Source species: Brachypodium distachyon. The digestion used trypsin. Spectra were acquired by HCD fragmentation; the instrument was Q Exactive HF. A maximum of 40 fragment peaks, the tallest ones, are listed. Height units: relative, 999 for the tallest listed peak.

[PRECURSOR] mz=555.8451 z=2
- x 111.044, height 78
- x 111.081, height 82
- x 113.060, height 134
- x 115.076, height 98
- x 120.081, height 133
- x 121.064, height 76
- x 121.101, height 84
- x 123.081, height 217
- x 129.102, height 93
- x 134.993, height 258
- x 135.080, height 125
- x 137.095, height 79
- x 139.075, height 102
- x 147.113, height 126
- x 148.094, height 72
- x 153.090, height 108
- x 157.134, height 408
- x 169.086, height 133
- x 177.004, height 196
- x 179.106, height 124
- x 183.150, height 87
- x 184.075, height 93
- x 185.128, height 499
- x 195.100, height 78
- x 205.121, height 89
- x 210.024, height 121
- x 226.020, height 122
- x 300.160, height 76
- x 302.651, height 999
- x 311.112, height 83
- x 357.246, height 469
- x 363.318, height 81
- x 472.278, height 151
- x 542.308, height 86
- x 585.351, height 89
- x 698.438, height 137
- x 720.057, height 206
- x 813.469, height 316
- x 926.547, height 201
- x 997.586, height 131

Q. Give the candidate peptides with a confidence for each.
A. IAIDLLDPIK
Chance of being right: 0.99
Other possibilities: none

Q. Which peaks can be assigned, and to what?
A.
129.102 y1-H2O
147.113 y1
157.134 a2
185.128 b2
357.246 y3
472.278 y4
585.351 y5
698.438 y6
813.469 y7
926.547 y8
997.586 y9

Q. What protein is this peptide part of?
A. L-ascorbate peroxidase (LOC100839539, I1I9A3), residues 74 to 83.

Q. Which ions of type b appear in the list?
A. b2.

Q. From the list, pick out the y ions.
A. y1, y3, y4, y5, y6, y7, y8 and y9.